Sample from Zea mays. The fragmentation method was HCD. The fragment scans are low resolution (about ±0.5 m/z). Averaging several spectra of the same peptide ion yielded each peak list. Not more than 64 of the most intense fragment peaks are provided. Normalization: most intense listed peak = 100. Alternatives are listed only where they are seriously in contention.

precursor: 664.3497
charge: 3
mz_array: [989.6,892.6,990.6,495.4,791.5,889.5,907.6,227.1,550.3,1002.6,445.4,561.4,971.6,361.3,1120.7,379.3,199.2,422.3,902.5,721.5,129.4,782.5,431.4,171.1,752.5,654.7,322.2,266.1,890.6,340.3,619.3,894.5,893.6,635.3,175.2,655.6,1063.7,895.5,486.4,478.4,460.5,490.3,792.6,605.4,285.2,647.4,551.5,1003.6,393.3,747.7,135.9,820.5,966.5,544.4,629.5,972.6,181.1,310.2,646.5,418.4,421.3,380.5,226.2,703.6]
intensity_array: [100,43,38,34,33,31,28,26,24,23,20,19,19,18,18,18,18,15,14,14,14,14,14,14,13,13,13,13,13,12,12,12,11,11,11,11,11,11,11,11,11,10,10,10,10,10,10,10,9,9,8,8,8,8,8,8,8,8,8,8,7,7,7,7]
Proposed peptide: FHHQIPEIPTETTVVSR 0.99
PTMs: none
Elemental formula: C89H139N25O27
Theoretical neutral mass: 1990.0272 Da
Matched intensity: 54%
Annotated peaks: 175.2 [y1], 361.3 [y3], 181.1 [y3^2], 460.5 [y4], 561.4 [y5], 791.5 [y7], 892.6 [y8], 989.6 [y9], 495.4 [y9^2], 721.5 [y13^2], 285.2 [b2], 422.3 [b3], 550.3 [b4], 889.5 [b7], 445.4 [b7^2], 1002.6 [b8], 971.6 [y9-H2O], 646.5 [b5-NH3], 544.4 [y5-NH3 or b14^3], 551.5 [b4 M+1], 792.6 [y7 M+1], 890.6 [b7 M+1], 893.6 [y8 M+1], 990.6 [y9 M+1], 1003.6 [b8 M+1]